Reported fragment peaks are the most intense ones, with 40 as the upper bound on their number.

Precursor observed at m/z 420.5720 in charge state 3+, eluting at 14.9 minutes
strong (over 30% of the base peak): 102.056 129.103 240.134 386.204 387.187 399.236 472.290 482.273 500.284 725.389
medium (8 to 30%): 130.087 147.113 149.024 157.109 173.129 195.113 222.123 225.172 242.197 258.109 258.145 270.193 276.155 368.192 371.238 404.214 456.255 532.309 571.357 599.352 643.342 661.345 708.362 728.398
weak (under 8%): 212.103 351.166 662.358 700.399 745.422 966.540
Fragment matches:
147.11,y1+ +K
276.16,y2+ +E
404.21,y3+ +Q
532.31,y4+ +K
661.35,y5+ +E
270.19,b2+ +RL
399.24,b3+ +E
500.28,b4+ +T
599.35,b5+ +V
728.40,b6+ +E
129.10,y1-H2O+
130.09,y1-NH3+
258.15,y2-H2O+
386.20,y3-H2O+
387.19,y3-NH3+
643.34,y5-H2O+
482.27,b4-H2O+
966.54,b8-H2O+
242.20,a2+
371.24,a3+
472.29,a4+
571.36,a5+
700.40,a6+
258.11,internal QE
102.06,imm(E)
Proposed peptides:
1) RLETVEKQEK: 99%
Modifications: none
Formula: C53H94N16O19
Calculated monoisotopic mass: 1258.6881 Da
Precursor mass error: +4.8 ppm
Precursor neutral mass: 1258.694 Da
Order taken from the database: R1-L2

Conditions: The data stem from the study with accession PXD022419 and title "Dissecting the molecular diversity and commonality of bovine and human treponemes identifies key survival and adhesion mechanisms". Sample conditions: material: cell pellet. Cleaved with trypsin. The instrument in this experiment was Q Exactive.